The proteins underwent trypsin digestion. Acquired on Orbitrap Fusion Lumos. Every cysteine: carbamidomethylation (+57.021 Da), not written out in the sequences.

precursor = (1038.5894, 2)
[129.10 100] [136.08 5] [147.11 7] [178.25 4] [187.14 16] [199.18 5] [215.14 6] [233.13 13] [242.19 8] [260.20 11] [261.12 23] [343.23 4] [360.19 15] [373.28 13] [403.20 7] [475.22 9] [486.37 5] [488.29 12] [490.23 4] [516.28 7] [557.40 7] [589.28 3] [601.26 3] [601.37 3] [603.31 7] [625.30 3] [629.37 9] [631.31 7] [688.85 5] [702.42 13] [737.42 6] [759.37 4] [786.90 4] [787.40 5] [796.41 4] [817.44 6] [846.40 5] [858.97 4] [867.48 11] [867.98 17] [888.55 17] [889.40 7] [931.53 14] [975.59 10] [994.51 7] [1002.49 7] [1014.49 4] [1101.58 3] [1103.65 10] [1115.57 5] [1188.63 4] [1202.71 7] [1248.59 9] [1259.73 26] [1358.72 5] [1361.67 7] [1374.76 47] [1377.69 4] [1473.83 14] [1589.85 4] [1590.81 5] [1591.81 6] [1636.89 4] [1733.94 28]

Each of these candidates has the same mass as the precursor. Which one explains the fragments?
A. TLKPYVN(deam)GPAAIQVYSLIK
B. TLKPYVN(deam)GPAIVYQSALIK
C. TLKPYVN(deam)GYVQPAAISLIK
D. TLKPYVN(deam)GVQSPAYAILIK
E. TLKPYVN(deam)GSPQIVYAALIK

Choose D, TLKPYVN(deam)GVQSPAYAILIK.

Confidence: high, 99%
Identified fragments: [(129.10, "y1-18"), (136.08, "immonium Y"), (147.11, "y1"), (187.14, "a2"), (215.14, "b2"), (233.13, "PY-28 internal"), (242.19, "y2-18"), (260.20, "y2"), (261.12, "PY internal"), (343.23, "b3"), (360.19, "PYV internal"), (373.28, "y3"), (403.20, "PAYA internal"), (475.22, "PYVN(deam) internal"), (486.37, "y4"), (488.29, "KPYV internal"), (516.28, "PAYAI internal"), (557.40, "y5"), (629.37, "PAYAIL internal"), (631.31, "PYVN(deam)GV internal"), (702.42, "b6"), (737.42, "y14^2"), (786.90, "b15-18^2"), (787.40, "b15-17^2"), (817.44, "b7"), (858.97, "y16-17^2"), (867.48, "y16^2"), (867.98, "y16^2+i"), (888.55, "y8"), (931.53, "y17^2"), (975.59, "y9"), (1103.65, "y10"), (1188.63, "b11"), (1202.71, "y11"), (1259.73, "y12"), (1374.76, "y13"), (1473.83, "y14"), (1590.81, "b15"), (1591.81, "b15+i"), (1636.89, "y15"), (1733.94, "y16")]